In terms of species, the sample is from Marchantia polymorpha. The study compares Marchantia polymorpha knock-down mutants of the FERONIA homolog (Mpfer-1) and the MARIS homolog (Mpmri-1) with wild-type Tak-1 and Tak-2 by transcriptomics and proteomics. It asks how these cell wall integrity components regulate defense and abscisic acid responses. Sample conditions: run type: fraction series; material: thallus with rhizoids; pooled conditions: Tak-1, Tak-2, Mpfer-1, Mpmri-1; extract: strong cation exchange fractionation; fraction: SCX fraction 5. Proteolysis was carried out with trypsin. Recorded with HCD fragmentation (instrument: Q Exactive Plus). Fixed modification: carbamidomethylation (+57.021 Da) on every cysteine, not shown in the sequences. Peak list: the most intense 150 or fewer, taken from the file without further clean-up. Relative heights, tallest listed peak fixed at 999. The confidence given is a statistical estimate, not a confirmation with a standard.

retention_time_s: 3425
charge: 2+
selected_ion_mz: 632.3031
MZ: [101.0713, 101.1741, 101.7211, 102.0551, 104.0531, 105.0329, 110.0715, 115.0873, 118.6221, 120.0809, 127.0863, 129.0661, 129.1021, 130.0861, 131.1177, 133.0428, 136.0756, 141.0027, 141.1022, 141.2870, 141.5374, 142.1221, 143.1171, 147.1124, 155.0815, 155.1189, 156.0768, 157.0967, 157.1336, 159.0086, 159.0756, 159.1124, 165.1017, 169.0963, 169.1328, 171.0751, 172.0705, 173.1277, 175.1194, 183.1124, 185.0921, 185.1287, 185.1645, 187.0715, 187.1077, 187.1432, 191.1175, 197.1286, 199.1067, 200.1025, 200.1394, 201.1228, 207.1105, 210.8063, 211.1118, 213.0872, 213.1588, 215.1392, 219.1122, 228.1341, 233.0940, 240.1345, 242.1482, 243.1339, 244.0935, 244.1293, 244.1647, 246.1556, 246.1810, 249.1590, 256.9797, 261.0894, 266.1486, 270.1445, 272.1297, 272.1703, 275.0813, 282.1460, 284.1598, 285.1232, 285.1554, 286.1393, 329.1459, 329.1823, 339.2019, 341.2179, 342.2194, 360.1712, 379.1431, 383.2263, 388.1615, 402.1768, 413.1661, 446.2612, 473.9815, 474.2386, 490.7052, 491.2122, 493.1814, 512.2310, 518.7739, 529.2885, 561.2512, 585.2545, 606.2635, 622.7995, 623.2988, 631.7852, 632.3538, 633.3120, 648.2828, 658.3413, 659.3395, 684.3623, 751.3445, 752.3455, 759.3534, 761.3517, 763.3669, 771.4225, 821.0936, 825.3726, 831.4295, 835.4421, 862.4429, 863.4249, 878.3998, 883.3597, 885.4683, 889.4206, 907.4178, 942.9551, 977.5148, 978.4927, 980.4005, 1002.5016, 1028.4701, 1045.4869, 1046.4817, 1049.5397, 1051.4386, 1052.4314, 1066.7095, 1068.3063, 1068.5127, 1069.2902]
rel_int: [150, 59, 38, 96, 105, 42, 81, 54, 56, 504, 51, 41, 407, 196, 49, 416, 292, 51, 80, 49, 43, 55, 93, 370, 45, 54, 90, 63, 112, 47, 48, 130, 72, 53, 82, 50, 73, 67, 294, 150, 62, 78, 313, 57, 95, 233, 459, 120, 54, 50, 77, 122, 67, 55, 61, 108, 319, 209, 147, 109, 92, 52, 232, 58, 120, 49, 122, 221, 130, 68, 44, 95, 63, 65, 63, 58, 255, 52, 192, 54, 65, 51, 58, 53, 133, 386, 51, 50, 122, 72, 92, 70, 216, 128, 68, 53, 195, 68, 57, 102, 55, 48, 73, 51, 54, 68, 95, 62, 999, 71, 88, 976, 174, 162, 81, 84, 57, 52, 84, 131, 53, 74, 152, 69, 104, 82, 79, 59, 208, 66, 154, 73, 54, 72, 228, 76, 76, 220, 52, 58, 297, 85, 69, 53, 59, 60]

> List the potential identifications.
1) AFCNIPDAEVK (high, 99%)

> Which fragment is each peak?
147.1124 [y_1], 246.1810 [y_2], 446.2612 [y_4], 658.3413 [y_6], 771.4225 [y_7], 885.4683 [y_8], 1045.4869 [y_9], 219.1122 [b_2], 379.1431 [b_3], 493.1814 [b_4], 606.2635 [b_5], 129.1021 [y_1-18], 130.0861 [y_1-17], 1028.4701 [y_9-17], 191.1175 [a_2], 623.2988 [parent-18^2+], 388.1615 [int. CNI], 413.1661 [int. PDAE], 512.2310 [int. PDAEV], 102.0551 [imm. E], 120.0809 [imm. F], 133.0428 [imm. C(cam)], 659.3395 [y_6 iso1], 1046.4817 [y_9 iso1]